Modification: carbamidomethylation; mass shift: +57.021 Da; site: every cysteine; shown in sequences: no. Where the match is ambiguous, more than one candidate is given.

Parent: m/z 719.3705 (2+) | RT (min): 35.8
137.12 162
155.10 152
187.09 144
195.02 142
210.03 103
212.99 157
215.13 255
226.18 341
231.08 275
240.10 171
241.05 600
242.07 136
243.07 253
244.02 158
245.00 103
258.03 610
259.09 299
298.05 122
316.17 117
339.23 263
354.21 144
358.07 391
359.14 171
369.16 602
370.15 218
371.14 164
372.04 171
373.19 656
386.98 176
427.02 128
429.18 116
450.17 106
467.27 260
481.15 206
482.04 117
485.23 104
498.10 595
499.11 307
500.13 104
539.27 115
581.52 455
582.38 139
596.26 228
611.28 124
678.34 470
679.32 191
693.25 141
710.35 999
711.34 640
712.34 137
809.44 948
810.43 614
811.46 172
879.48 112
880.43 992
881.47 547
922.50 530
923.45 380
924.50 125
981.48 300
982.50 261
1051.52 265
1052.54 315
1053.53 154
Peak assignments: 155.10 y1, 226.18 y2, 339.23 y3, 467.27 y4, 596.26 y5, 809.44 y7, 922.50 y8, 1051.52 y9, 259.09 b2, 137.12 y1-H2O, 241.05 b2-H2O, 369.16 b3-H2O, 498.10 b4-H2O, 611.28 b5-H2O, 231.08 a2, 810.43 y7 13C, 923.45 y8 13C
Suggested sequence: EEQELVNEQLAK(+8)
Est. probability: 0.99
Also possible: none in contention
Theoretical neutral mass: 1436.7238 Da
Mass error: +1.8 ppm
Bond coverage: 9 of 11
Protein match: eIF-2-alpha kinase activator GCN1 (GCN1, P33892)
Position in protein: 791-802
Organism: Saccharomyces cerevisiae
Observed mass: 1436.726 Da

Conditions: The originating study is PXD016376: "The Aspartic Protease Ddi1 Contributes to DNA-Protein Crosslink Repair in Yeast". Species sampled: Saccharomyces cerevisiae. Experimental condition: material: chromatin fraction. The proteins had been digested by trypsin. Precursors were fragmented using HCD; instrument: Orbitrap Fusion. Fragment tolerance: 0.5 m/z.